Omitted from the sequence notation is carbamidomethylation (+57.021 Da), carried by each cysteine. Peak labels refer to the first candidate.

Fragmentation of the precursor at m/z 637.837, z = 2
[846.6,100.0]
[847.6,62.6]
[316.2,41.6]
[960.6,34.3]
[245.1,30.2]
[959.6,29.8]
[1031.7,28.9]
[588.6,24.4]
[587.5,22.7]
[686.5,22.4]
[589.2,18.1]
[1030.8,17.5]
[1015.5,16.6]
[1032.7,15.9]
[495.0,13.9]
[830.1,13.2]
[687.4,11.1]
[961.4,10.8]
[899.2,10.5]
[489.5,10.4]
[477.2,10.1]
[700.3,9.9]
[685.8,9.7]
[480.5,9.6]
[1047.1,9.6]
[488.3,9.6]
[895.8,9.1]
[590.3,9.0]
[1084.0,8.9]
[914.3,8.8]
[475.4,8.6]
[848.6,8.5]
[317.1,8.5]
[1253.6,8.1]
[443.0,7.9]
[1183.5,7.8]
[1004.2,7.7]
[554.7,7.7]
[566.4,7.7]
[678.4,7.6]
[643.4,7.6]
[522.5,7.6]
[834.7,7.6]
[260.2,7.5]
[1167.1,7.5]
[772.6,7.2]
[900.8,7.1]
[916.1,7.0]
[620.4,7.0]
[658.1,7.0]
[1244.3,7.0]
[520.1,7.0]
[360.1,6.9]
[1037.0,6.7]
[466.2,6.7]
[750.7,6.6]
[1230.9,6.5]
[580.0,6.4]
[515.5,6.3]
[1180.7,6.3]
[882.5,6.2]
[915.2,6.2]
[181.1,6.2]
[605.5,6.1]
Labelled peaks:
260.2  y2
488.3  y4
587.5  y5
686.5  y6
846.6  y7
959.6  y8
480.5  y8 2+
1030.8  y9
245.1  b2
316.2  b3
589.2  b5
1015.5  b9
590.3  b5 isotope
687.4  y6 isotope
847.6  y7 isotope
Hits:
1. DEALCVVDLLK - 99%
Modifications: only the fixed ones
Chemical formula: C55H95N13O19S
Explained intensity: 47%
Bond coverage: 7 of 10
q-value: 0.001
Taxon: Homo sapiens
Neutral mass: 1273.659 Da

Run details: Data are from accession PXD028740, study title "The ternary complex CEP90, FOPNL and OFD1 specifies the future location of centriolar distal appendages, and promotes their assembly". The sample under study is from Homo sapiens. Proteolysis was carried out with trypsin. Mass spectrometer: Orbitrap Fusion. Fragmentation method: CID. Fragments were measured at unit resolution, so match them within 0.5 m/z.